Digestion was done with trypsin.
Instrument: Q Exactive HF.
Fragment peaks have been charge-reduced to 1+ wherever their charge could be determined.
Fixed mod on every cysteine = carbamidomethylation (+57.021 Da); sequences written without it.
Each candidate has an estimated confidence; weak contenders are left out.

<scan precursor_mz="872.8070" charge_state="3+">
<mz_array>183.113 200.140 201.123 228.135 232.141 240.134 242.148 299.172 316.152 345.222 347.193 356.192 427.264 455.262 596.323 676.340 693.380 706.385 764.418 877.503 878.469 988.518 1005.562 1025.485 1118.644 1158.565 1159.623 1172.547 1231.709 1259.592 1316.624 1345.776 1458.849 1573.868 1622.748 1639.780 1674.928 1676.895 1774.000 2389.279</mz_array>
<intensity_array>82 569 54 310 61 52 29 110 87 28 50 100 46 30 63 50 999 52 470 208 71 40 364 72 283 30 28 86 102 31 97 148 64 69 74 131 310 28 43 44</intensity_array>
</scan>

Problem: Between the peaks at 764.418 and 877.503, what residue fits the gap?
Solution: The interval measures 113.085 and matches leucine or isoleucine (L/I), residue mass 113.084.

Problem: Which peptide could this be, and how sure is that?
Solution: NIAGVETSAVTDLNLLQLAPGGHLGR
Estimated confidence: near certain
Also possible: none

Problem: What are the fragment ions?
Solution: 232.14 -> y2; 345.22 -> y3; 596.32 -> y6; 693.38 -> y7; 347.19 -> y7^2; 764.42 -> y8; 877.50 -> y9; 1005.56 -> y10; 1118.64 -> y11; 1345.78 -> y13; 1458.85 -> y14; 1573.87 -> y15; 1674.93 -> y16; 1774.00 -> y17; 1159.62 -> y23^2; 2389.28 -> y24; 228.14 -> b2; 299.17 -> b3; 356.19 -> b4; 455.26 -> b5; 1158.57 -> b12; 988.52 -> y10-17; 200.14 -> a2; 427.26 -> a5; 183.11 -> int(VT-18); 201.12 -> int(VT); 242.15 -> int(LQ); 316.15 -> int(VTD)

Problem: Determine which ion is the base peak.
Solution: What appears at m/z 693.380 is y7, namely the last 7 residues (PGGHLGR), charge 1+.

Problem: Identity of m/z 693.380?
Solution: At m/z 693.380: y7, corresponding to the last 7 residues (PGGHLGR), charge 1+.

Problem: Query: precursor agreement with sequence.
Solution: Taking 872.8083 as the calculated m/z, the error equals -1.5 ppm.